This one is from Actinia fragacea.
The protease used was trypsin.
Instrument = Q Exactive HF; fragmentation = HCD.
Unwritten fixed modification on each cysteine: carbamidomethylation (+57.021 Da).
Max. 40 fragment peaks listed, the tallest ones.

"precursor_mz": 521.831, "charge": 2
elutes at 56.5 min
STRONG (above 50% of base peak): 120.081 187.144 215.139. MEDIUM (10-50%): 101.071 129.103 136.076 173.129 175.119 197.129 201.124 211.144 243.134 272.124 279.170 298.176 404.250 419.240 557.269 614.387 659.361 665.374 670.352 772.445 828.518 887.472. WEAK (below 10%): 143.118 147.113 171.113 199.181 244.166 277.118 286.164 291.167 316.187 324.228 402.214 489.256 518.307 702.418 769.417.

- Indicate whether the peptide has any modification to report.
  Modifications to report: none.

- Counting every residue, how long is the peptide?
  The peptide is 10 residues long.

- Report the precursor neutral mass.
  Neutral mass: 1041.647 Da; formula: (m/z − 1.00728) × 2.

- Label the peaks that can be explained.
  - 129.103: y1-H2O
- 147.113: y1
- 187.144: a2
- 197.129: b2-H2O
- 215.139: b2
- 291.167: y3
- 298.176: b3-H2O
- 316.187: b3
- 324.228: internal-IPI
- 404.250: y4
- 614.387: y6
- 828.518: y8

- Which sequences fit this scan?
  TITIPIIGSK (confidence 99%)

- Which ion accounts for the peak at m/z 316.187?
  The ion b3 gives the peak at m/z 316.187; it corresponds to the first 3 residues (TIT), charge 1+.

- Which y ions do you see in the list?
  y1, y3, y4, y6 and y8.

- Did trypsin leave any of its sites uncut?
  Missed sites: 0.

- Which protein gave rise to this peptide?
  Uncharacterized protein LOC116303311 (LOC116303311, A0A6P8INS9, Actinia tenebrosa), residues 177 to 186.